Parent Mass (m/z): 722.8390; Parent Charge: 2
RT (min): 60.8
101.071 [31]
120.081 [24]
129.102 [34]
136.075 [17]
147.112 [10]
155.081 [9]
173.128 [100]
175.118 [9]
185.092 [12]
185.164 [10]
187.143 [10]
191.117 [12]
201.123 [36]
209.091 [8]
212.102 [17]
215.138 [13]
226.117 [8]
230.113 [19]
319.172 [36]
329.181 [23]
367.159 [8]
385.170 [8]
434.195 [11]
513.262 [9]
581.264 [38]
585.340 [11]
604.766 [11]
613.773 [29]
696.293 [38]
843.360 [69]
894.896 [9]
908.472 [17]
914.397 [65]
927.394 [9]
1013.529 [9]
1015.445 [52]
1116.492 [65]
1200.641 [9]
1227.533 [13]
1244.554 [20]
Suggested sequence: SIQTTAFDFDSGR - 99%
Calculated monoisotopic mass: 1443.6630 Da; Explained intensity: 75%; Source protein: Aminopeptidase N (A0A7M7QJD4); Species: Nasonia vitripennis; Order not shown by the fragments: S1-I2, S11-G12
Ions assigned: 175.12 -> y1, 319.17 -> y3, 434.20 -> y4, 581.26 -> y5, 696.29 -> y6, 843.36 -> y7, 914.40 -> y8, 1015.45 -> y9, 1116.49 -> y10, 1244.55 -> y11, 201.12 -> b2, 329.18 -> b3, 1227.53 -> y11-NH3, 613.77 -> y11-H2O^2, 513.26 -> b5-H2O, 173.13 -> a2, 212.10 -> internal QT-H2O, 230.11 -> internal QT, 101.07 -> Q immonium, 120.08 -> F immonium

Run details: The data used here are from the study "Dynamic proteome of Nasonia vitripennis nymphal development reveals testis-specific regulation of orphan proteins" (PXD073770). Taxonomy: Nasonia vitripennis. Protease used: trypsin. Mass spectrometer used: Q Exactive HF.